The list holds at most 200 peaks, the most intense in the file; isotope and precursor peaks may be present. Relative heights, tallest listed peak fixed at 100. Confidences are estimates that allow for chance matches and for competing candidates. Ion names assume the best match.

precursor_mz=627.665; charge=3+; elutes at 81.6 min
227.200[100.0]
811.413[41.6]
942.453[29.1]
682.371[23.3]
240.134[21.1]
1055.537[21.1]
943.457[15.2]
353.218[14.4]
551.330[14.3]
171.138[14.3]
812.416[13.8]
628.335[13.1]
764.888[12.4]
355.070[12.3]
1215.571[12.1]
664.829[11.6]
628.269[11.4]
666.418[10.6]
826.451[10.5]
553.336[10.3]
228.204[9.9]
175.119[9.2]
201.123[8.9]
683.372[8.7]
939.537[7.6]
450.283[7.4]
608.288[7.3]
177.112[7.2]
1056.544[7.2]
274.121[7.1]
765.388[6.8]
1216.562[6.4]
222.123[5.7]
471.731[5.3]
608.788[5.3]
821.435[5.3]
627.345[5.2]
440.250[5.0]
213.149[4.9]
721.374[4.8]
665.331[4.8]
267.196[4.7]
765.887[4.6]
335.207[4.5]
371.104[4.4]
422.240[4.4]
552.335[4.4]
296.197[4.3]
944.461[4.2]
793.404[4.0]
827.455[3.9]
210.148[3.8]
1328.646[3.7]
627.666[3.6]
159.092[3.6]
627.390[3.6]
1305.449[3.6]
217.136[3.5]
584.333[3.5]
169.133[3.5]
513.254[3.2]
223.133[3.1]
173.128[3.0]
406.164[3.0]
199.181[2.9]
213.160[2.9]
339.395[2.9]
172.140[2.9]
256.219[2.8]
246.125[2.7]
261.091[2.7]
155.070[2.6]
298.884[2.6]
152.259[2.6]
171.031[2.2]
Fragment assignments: 175.119 y1 +R, 450.283 y3 +FK, 551.330 y4 +T, 682.371 y5 +M, 811.413 y6 +E, 942.453 y7 +M, 471.731 y7 2+, 1055.537 y8 +L, 1215.571 y9 +C(cam), 608.288 y9 2+, 1328.646 y10 +L, 664.829 y10 2+, 721.374 y11 2+ +L, 764.888 y12 2+ +S, 821.435 y13 2+ +I, 240.134 b2 +(pyro)-QK, 353.218 b3 +I, 177.112 b3 2+, 440.250 b4 +S, 553.336 b5 +L, 666.418 b6 +L, 826.451 b7 +C(cam), 939.537 b8 +L, 793.404 y6-H2O, 222.123 b2-H2O, 335.207 b3-H2O, 422.240 b4-H2O, 627.666 parent 3+, 173.128 IS-CO internal, 201.123 IS internal, 246.125 LC(cam)-CO internal, 261.091 ME internal, 274.121 LC(cam) internal, 552.335 y4 isotope, 608.788 y9 2+ isotope, 665.331 y10 2+ isotope, 683.372 y5 isotope, 765.388 y12 2+ isotope, 765.887 y12 2+ 2nd isotope, 812.416 y6 isotope, 827.455 b7 isotope, 943.457 y7 isotope, 944.461 y7 2nd isotope, 1056.544 y8 isotope
Best match: (pyro)-QKISLLC(cam)LMEMTFKR
Chance of being right: 99%
PTMs: cyclisation to pyroglutamate on the N-terminus and carbamidomethylation on C7; Calculated monoisotopic mass: 1879.9722 Da; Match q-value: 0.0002; Protein match: 26S proteasome non-ATPase regulatory subunit 13 (Rpn9, Q7KMP8); Location: 275-289; Protein's organism: Drosophila melanogaster

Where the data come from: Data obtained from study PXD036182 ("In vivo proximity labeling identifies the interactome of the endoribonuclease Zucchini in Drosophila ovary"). Sample origin: Drosophila melanogaster. Experimental condition: material: ovary; extract: streptavidin-enriched biotinylated peptides. Proteolytic enzyme: trypsin. Recorded with HCD fragmentation (instrument: Orbitrap Eclipse).